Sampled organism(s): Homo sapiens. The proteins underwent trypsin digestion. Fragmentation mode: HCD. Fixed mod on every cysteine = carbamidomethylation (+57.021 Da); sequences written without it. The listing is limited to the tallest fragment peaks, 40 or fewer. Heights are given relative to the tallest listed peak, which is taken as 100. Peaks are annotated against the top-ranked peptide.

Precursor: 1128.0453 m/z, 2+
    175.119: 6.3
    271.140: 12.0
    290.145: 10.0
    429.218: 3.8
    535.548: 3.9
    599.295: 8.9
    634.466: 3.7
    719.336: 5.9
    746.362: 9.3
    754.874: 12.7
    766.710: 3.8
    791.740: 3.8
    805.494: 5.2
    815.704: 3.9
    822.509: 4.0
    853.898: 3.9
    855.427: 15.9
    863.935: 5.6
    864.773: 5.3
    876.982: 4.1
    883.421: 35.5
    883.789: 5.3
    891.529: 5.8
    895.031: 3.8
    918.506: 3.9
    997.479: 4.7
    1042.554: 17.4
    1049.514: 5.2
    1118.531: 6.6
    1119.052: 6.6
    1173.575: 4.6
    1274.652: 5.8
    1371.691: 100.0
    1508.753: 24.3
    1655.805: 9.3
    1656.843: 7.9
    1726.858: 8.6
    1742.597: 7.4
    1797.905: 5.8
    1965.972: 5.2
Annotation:
y1 +R: 175.12
y2 +D: 290.15
y7: 719.34
y10 +PLI: 1042.55
y12 +TM: 1274.65
y13 +P: 1371.69
y14 +H: 1508.75
y14++: 754.87
y15 +F: 1655.81
y16 +A: 1726.86
y16++: 863.94
y17 +A: 1797.91
y19++ +NW: 1049.51
b3 +GVN: 271.14
b6 +WAA: 599.30
b7 +F: 746.36
b8 +H: 883.42
y16-NH3++: 855.43
y18-H2O: 1965.97
p-NH3++: 1119.05
Potential peptides:
- GVNWAAFHPTMPLIVSGADDR with an M+1 precursor	0.90
Modifications: none; Elemental formula: C101H152N28O29S; Calculated mass: 2253.1001 Da; Matched intensity: 76%; Cleavages seen: 12 of 20; Organism: Homo sapiens; Residues the ladder does not order: G1-V2, T10-M11, P12-I14, V15-D19